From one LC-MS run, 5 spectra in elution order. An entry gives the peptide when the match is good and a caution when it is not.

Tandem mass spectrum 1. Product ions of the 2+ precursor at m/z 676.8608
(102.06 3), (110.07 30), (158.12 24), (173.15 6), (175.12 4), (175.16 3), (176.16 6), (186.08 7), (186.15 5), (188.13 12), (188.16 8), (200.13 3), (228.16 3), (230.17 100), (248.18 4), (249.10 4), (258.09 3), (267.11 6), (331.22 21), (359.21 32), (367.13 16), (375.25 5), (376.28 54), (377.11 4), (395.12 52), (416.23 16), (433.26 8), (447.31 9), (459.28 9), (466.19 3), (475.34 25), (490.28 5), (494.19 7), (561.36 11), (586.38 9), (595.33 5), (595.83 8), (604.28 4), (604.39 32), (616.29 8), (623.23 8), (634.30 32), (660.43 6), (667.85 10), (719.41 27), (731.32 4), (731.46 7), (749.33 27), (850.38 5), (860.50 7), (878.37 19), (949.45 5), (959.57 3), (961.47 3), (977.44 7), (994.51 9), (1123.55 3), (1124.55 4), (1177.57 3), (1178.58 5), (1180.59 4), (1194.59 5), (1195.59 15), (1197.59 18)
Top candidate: (tmt)-EEM(ox)NEVK(tmt) (0.45)
Annotated peaks:
mz,ion
102.06,Imm-E
230.17,cleaved tag
331.22,a1
359.21,b1
376.28,y1
475.34,y2
586.38,y3-H2O
604.39,y3
667.85,precursor-H2O²⁺
731.32,b4-H2O
749.33,b4
850.38,a5
878.37,b5
949.45,a6
977.44,b6
994.51,y6

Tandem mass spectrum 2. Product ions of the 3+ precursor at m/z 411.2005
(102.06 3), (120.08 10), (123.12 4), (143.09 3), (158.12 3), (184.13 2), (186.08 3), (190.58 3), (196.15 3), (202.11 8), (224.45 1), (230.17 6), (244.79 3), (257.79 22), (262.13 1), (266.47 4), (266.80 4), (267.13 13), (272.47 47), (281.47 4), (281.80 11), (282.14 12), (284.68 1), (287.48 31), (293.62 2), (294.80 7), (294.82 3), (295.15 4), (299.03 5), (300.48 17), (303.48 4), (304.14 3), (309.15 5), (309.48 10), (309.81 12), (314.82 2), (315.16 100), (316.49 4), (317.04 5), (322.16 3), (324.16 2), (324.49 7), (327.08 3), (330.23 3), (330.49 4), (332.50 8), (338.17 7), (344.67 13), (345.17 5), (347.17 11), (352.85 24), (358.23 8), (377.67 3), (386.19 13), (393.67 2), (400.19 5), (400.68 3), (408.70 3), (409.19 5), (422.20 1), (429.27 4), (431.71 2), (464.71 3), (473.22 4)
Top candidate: unknown

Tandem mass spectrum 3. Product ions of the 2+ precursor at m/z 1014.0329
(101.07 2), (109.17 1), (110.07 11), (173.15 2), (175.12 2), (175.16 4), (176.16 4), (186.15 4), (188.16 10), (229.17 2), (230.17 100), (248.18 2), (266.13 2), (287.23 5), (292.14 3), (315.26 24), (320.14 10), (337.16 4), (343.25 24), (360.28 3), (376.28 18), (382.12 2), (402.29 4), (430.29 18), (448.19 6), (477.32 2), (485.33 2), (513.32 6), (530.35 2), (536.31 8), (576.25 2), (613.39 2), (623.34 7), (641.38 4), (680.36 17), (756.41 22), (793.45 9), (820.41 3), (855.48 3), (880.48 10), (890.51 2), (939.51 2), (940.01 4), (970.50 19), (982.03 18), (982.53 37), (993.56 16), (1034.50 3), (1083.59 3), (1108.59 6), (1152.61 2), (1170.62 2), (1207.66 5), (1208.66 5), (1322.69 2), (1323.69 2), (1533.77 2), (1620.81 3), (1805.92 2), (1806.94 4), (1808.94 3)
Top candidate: (tmt)-ISM(ox)QDVDLSLGSC(cam)K(tmt) (0.99)
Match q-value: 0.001 | Order taken from the database: M3-Q4
Annotated peaks:
mz,ion
101.07,Imm-Q
230.17,cleaved tag
315.26,a1
343.25,b1
376.28,y1
402.29,a2
430.29,b2
513.32,b3-CH4SO
536.31,y2
623.34,y3
641.38,b4-CH4SO
680.36,y4
756.41,b5-CH4SO
793.45,y5
820.41,b5
855.48,b6-CH4SO
880.48,y6
970.50,b7-CH4SO
982.03,precursor-CH4SO²⁺
982.53,precursor-CH4SO²⁺+i
993.56,y7
1034.50,b7
1083.59,b8-CH4SO
1108.59,y8
1170.62,b9-CH4SO
1207.66,y9
1208.66,y9+i
1322.69,y10
1323.69,y10+i
1533.77,y12-CH4SO
1620.81,y13-CH4SO

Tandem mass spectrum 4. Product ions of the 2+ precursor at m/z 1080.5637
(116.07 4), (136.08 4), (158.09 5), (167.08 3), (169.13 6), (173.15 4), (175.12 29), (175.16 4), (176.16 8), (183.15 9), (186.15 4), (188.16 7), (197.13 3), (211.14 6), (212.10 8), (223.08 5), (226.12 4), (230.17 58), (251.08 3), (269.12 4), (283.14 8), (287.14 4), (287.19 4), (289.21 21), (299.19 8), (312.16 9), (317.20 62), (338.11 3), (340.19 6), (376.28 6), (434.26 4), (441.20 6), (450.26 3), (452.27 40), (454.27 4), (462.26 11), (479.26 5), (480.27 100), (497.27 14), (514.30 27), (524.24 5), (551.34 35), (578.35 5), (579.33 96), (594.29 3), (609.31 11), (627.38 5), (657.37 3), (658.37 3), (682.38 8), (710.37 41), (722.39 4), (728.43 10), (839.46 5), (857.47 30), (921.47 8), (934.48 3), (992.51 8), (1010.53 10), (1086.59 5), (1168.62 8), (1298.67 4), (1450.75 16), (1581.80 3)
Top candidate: (tmt)-SYVMPNAPVDETIPLER (0.99)
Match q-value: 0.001 | Order taken from the database: P5-N6, P8-D10, P14-E16
Annotated peaks:
mz,ion
136.08,Imm-Y
158.09,y1-NH3
169.13,int. PV-CO
175.12,y1
183.15,int. IP-CO
197.13,int. PV
211.14,int. IP
212.10,int. PN
230.17,cleaved tag
283.14,int. PNA
287.14,y2-NH3
289.21,a1
312.16,int. PVD
317.20,b1
340.19,int. PLE
441.20,int. PVDE
452.27,a2
462.26,b2-H2O
479.26,int. PNAPV
480.27,b2
497.27,y4-NH3
514.30,y4
551.34,a3
579.33,b3
594.29,int. PNAPVD
627.38,y5
682.38,a4
710.37,b4
728.43,y6
839.46,y7-H2O
857.47,y7
921.47,b6
992.51,b7
1168.62,y10
1450.75,y13
1581.80,y14

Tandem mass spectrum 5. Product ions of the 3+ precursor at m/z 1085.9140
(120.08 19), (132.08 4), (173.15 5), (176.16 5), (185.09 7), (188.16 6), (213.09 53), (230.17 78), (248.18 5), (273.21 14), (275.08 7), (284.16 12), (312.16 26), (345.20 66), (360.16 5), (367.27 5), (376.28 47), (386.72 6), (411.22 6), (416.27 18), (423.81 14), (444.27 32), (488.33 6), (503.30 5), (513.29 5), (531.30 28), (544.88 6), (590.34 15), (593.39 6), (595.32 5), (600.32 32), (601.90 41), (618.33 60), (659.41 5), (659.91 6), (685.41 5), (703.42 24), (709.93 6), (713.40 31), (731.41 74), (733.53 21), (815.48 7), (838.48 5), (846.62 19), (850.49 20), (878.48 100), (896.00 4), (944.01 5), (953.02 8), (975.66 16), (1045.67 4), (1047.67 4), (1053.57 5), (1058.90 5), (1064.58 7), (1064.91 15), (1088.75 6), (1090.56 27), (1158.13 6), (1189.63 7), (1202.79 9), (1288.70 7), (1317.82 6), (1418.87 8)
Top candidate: (tmt)-DVSSLFPDVVNC(cam)M(ox)QTDNLELK(tmt)K(tmt) (0.99)
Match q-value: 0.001 | Order taken from the database: P7-D8, N11-Q14
Annotated peaks:
mz,ion
120.08,Imm-F
185.09,int. PD-CO
213.09,int. PD
230.17,cleaved tag
275.08,int. NC(cam)
312.16,int. PDV
345.20,b1
360.16,int. FPD
367.27,y2²⁺
376.28,y1
411.22,int. PDVV
416.27,a2
423.81,y3²⁺
444.27,b2
488.33,y4²⁺
503.30,a3
513.29,b3-H2O
531.30,b3
544.88,y5²⁺
590.34,a4
593.39,y6-NH3²⁺
600.32,b4-H2O
601.90,y6²⁺
618.33,b4
659.41,y7²⁺
659.91,y7²⁺+i
703.42,a5
709.93,y8²⁺
713.40,b5-H2O
731.41,b5
733.53,y2
838.48,y10-H2O²⁺
846.62,y3
850.49,a6
878.48,b6
975.66,y4
1064.58,precursor-CH4SO³⁺
1064.91,precursor-CH4SO³⁺+i
1088.75,y5
1090.56,b8
1189.63,b9
1202.79,y6
1288.70,b10
1317.82,y7
1418.87,y8

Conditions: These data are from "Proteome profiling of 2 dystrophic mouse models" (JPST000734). The sample derives from Mus musculus. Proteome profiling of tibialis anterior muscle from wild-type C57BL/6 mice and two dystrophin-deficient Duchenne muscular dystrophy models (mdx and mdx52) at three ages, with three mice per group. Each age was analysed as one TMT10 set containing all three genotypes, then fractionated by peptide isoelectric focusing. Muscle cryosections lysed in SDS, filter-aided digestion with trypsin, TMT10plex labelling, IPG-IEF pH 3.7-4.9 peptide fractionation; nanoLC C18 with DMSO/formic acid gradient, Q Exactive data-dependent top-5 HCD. Experimental condition: strain: C57BL/6 background; material: tibialis anterior muscle; health: mixed: healthy and Duchenne muscular dystrophy models; time: 16 weeks of age; multiplexed genotypes: wild type, mdx, mdx52 (3 mice each); fraction: IEF fraction 26. Digestion of the proteins employed trypsin. The measurements used Q Exactive as the mass spectrometer and HCD for fragmentation.